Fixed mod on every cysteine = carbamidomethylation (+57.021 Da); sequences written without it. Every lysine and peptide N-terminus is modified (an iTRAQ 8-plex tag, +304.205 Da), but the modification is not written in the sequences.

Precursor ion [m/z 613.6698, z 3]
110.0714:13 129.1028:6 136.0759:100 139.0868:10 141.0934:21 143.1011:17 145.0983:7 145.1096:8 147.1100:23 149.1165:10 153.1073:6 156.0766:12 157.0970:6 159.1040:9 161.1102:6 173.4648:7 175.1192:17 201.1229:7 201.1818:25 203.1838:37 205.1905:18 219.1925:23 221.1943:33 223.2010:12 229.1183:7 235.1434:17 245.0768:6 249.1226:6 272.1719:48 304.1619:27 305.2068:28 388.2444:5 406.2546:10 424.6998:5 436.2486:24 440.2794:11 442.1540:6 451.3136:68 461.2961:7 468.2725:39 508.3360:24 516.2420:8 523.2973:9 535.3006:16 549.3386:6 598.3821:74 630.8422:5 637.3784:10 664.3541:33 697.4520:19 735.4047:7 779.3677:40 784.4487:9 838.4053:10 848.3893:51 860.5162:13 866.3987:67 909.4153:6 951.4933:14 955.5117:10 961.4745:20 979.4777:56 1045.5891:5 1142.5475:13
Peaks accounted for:
451.3136: y1 +K
598.3821: y2 +F
697.4520: y3 +V
860.5162: y4 +Y
406.2546: b1 +T
535.3006: b2 +E
779.3677: b4 +ED
866.3987: b5 +S
979.4777: b6 +I
1142.5475: b7 +Y
848.3893: b5-H2O
961.4745: b6-H2O
838.4053: a5
951.4933: a6
201.1229: int SI
245.0768: int ED
136.0759: imm(Y)
Hits:
- TEEDSIYVFK - near certain
Mods: only the fixed ones
Monoisotopic mass: 1837.9923 Da
Precursor error: -2.6 ppm
Bond coverage: 8 of 9
Observed mass: 1837.988 Da
Cleavage: one end was not made by the enzyme
Stretches of unproven order: E3-D4

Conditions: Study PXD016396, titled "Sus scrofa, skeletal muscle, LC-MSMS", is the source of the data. Sample from Sus scrofa domesticus. Sample details: run type: fraction series; strain: Duroc x Landrace x Large White crossbred; material: longissimus dorsi skeletal muscle; multiplexed diets: control (1.31% lysine), lysine deficiency (0.83% lysine), lysine rescue, pooled reference; fraction: 8. Protease: trypsin. Measured on Orbitrap Fusion (HCD).